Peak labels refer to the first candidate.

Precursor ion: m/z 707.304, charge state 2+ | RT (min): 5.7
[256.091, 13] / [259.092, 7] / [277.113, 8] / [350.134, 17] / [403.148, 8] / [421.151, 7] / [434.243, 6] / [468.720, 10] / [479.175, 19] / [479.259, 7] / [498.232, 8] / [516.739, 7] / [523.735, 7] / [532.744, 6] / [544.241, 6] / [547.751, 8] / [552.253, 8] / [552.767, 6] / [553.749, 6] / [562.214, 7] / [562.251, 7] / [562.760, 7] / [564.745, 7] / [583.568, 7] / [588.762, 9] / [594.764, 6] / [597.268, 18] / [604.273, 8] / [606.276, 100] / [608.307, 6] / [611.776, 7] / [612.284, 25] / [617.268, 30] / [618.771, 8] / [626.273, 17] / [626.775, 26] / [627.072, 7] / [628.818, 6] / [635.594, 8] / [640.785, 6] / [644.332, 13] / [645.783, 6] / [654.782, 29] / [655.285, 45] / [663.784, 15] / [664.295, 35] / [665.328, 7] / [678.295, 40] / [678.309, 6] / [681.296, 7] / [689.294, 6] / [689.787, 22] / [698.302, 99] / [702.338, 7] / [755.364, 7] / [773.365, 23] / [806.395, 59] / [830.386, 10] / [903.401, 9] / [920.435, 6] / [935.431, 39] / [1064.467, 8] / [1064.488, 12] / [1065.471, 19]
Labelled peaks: y4+ at 421.15 | y6+ at 678.30 | y7+ at 806.40 | y8+ at 935.43 | y9+ at 1064.47 | y9++ at 532.74 | y10++ at 606.28 | y11++ at 663.78 | b3+ at 350.13 | b4+ at 479.18 | b10++ at 626.27 | b11++ at 654.78 | y4-H2O+ at 403.15 | y9-H2O++ at 523.74 | y10-H2O++ at 597.27 | y11-NH3++ at 655.29 | b10-H2O++ at 617.27 | b11-H2O++ at 645.78 | prec-H2O++ at 698.30 | int EE at 259.09 | b10++ 13C at 626.78
Ranking:
- SDFEEKKEEEGS, probability 0.99
Molecular formula: C58H88N14O27
Calculated monoisotopic mass: 1412.5943 Da
Protein match: Chromogranin-A (Chga, P26339)
Residues: 419-430
Species: Mus musculus
Measured neutral mass: 1412.593 Da
Residues whose order the peaks leave open: K7-E8

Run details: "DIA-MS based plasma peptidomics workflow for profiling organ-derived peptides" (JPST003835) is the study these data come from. The sample analysed here came from Mus musculus. Sample conditions: material: pancreas; extract: endogenous peptide extract. Digestion: none; peptides measured without protease treatment. Source instrument: timsTOF HT.